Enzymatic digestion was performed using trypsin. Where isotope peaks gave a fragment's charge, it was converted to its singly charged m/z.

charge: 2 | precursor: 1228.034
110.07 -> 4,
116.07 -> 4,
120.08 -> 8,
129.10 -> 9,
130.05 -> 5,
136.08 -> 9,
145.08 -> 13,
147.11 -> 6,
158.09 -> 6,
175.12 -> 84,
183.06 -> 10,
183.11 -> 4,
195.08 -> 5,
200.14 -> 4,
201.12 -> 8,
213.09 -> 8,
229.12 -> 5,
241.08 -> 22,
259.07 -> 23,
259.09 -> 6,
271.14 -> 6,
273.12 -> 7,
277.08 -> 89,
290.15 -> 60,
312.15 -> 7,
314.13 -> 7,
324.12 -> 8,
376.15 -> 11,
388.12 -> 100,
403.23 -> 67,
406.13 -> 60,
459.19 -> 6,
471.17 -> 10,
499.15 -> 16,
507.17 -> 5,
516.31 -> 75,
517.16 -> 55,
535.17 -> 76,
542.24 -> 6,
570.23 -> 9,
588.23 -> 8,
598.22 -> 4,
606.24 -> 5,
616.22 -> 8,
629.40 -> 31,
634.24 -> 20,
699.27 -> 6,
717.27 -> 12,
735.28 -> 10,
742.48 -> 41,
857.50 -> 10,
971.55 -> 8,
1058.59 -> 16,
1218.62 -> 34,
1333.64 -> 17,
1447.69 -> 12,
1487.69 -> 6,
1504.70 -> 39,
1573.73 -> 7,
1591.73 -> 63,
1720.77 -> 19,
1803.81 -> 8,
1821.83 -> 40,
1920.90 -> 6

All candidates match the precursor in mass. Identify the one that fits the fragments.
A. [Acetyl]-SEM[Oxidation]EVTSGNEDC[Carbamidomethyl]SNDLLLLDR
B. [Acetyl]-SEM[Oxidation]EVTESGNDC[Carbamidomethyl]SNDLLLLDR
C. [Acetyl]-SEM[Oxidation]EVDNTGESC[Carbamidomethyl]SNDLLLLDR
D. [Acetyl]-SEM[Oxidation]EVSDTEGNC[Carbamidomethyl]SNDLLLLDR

Answer: B
Looking at matched b and y ions, we get 20 for A, 23 for B, 17 for C and 17 for D.

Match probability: 99%
Peak assignments: b1 = 130.05 | y1-NH3 = 158.09 | y1 = 175.12 | int. VT-H2O = 183.11 | int. VT = 201.12 | int. EV = 229.12 | b2-H2O = 241.08 | b2 = 259.09 | y2-NH3 = 273.12 | int. EM[Oxidation] = 277.08 | y2 = 290.15 | int. M[Oxidation]EV = 376.15 | b3-H2O = 388.12 | y3 = 403.23 | b3 = 406.13 | b4-CH4SO = 471.17 | y4 = 516.31 | b4-H2O = 517.16 | b4 = 535.17 | a5 = 606.24 | b5-H2O = 616.22 | y5 = 629.40 | b5 = 634.24 | b6-H2O = 717.27 | b6 = 735.28 | y6 = 742.48 | y7 = 857.50 | y8 = 971.55 | y9 = 1058.59 | y10 = 1218.62 | y11 = 1333.64 | y12 = 1447.69 | y13-NH3 = 1487.69 | y13 = 1504.70 | y14-H2O = 1573.73 | y14 = 1591.73 | y15 = 1720.77 | y16-H2O = 1803.81 | y16 = 1821.83 | y17 = 1920.90